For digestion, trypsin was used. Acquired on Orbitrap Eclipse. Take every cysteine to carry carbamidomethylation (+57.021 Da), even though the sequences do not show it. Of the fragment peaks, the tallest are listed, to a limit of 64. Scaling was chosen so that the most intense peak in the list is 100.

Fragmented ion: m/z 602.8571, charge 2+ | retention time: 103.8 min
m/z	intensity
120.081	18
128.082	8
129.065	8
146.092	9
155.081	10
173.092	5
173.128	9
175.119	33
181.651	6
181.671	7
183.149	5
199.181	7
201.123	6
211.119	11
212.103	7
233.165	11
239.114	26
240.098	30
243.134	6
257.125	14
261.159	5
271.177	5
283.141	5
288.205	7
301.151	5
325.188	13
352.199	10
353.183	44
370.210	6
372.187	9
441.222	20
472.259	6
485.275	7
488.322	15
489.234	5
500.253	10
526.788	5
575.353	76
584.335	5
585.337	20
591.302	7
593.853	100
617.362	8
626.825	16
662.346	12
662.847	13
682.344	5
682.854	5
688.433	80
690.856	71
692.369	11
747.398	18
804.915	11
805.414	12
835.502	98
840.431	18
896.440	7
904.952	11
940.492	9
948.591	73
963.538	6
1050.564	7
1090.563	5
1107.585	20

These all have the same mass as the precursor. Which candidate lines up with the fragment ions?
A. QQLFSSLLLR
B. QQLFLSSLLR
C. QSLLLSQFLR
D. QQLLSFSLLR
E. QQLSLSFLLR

(B)
The counts of b and y ions that match are 7 for A, 9 for B, 2 for C, 7 for D and 6 for E.

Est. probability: 99%
Explained peaks: 120.081 -> imm(F), 173.128 -> internal-LS-CO, 175.119 -> y1, 201.123 -> internal-LS, 233.165 -> internal-LF-CO, 239.114 -> b2-H2O, 240.098 -> b2-NH3, 257.125 -> b2, 261.159 -> internal-LF, 271.177 -> y2-NH3, 288.205 -> y2, 352.199 -> b3-H2O, 353.183 -> b3-NH3, 370.210 -> b3, 488.322 -> y4, 500.253 -> b4-NH3, 575.353 -> y5, 593.853 -> p-H2O++, 688.433 -> y6, 835.502 -> y7, 948.591 -> y8
Apparently also in the isolation window: ATQALLEADIGAAEQVIRDHER (4+, m/z 602.32): 173.092 -> b2, 301.151 -> b3, 372.187 -> b4, 441.222 -> y3, 485.275 -> b5